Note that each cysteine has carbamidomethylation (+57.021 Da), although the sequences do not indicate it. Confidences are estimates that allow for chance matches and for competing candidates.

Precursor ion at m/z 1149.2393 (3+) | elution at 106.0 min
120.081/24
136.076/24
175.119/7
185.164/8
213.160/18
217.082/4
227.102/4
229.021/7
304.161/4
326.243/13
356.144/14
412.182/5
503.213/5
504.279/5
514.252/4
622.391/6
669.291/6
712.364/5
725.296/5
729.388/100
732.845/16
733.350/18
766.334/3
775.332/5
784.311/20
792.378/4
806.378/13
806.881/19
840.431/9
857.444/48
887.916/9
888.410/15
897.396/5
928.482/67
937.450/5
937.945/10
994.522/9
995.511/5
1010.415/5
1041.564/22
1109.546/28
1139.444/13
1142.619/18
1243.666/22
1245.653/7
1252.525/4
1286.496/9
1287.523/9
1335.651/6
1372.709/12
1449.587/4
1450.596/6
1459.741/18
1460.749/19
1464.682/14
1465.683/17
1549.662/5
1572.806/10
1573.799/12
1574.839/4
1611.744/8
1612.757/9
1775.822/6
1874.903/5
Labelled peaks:
120.08 → imm F
136.08 → imm Y
175.12 → y(1)
185.16 → a(2)
213.16 → b(2)
217.08 → int SE
227.10 → int PE
304.16 → y(2)
326.24 → b(3)
356.14 → int PEE
412.18 → int PAQD
503.21 → int PEEF
504.28 → y(4)
622.39 → b(6)
712.36 → y(6)-NH3
729.39 → y(6)
840.43 → y(7)-NH3
857.44 → y(7)
928.48 → y(8)
994.52 → b(9)
1041.56 → y(9)
1109.55 → b(10)
1142.62 → y(10)
1243.67 → y(11)
1335.65 → b(12)
1372.71 → y(12)
1459.74 → y(13)
1460.75 → y(13) 13C
1464.68 → b(13)
1465.68 → b(13) 13C
1572.81 → y(14)
1573.80 → y(14) 13C
1611.74 → b(14)
1612.76 → b(14) 13C
Call: VLLPAQDQEDPEEFYVLSETTLAQPQSLER
Chance of being right: 0.99
PTMs: none
Chemical formula: C152H237N37O54
Monoisotopic mass: 3444.6937 Da
Error: +0.7 ppm
Intensity explained: 71%
Cleavages seen: 20 of 29
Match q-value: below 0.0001
Observed mass: 3444.696 Da
Order not fixed by the main ion series: V1-L2, P4-Q6, D7-E9, P11-E12, Y15-V16, P25-Q26, S27-L28

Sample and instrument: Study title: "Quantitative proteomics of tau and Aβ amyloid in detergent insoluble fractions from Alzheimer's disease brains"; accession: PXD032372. The analysed material came from Homo sapiens. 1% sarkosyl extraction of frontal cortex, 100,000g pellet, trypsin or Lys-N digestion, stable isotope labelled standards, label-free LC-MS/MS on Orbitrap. The peptides come from proteins digested with trypsin. The mass spectrometer used was Orbitrap Eclipse, with HCD as the fragmentation method.